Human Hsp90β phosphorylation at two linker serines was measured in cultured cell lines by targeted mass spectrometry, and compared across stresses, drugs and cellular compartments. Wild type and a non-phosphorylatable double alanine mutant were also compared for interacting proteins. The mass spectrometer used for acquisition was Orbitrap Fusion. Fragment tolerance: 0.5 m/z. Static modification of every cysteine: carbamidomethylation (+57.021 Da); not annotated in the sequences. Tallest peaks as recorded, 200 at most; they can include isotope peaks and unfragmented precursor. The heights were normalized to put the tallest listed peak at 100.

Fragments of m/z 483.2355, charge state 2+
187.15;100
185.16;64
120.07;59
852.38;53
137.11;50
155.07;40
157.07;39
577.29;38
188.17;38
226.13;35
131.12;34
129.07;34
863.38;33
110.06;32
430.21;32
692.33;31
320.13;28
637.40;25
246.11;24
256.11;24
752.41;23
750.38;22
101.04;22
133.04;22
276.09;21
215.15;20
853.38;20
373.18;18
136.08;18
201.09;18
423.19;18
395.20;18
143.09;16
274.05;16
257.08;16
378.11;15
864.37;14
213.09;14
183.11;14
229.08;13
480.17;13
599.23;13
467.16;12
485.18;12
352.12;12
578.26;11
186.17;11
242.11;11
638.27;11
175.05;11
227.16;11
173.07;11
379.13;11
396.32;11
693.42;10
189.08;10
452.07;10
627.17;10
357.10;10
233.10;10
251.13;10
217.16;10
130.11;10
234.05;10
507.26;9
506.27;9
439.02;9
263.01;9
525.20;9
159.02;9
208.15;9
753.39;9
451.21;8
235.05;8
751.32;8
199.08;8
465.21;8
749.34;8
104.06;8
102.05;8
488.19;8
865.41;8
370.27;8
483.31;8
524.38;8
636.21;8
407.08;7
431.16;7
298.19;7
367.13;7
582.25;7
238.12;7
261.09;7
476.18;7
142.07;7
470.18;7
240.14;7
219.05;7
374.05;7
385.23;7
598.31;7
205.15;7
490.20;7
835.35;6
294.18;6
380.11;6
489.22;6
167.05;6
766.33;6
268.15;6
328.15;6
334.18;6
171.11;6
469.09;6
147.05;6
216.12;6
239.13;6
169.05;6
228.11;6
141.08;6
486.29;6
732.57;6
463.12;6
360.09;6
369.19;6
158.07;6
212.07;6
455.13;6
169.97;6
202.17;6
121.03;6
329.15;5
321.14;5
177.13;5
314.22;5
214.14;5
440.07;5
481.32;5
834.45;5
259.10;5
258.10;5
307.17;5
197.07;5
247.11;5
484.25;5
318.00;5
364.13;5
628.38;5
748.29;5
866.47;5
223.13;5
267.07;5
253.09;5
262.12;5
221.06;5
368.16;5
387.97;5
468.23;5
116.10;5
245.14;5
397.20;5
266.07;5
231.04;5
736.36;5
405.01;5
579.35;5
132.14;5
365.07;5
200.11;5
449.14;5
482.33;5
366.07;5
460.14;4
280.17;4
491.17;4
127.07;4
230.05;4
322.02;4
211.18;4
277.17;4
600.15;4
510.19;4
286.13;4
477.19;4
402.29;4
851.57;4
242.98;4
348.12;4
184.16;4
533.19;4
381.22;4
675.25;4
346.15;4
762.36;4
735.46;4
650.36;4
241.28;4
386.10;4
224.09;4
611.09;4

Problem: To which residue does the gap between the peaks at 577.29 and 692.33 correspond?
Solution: The distance between the peaks is 115.04, which fits the residue mass of aspartate (D), 115.03.

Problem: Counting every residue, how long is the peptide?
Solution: The peptide has 8 residues.

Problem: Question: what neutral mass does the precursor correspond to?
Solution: 964.456 Da, calculated as (m/z − 1.00728) × 2.

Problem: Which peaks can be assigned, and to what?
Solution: 155.07 (y1 +K[Label:13C(6)15N(2)]); 226.13 (y2 +A); 373.18 (y3 +F); 430.21 (y4 +G); 577.29 (y5 +F); 692.33 (y6 +D); 852.38 (y7 +C); 274.05 (b2 +IC); 137.11 (y1-H2O); 208.15 (y2-H2O); 256.11 (b2-H2O); 246.11 (a2); 120.07 (imm. F); 431.16 (y4 isotope); 578.26 (y5 isotope); 693.42 (y6 isotope); 853.38 (y7 isotope)

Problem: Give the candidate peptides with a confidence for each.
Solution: ICDFGFAK[Label:13C(6)15N(2)] (very strong)

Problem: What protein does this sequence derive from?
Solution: Ribosomal protein S6 kinase alpha-6 (RPS6KA6, Q9UK32), residues 563 to 570 (shared; other genes: 3).

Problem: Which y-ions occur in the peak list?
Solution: y1, y2, y3, y4, y5, y6 and y7.

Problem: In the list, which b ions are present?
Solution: b2.

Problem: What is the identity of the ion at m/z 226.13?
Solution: It is y2 at m/z 226.13: the last 2 residues (AK), charge 1+.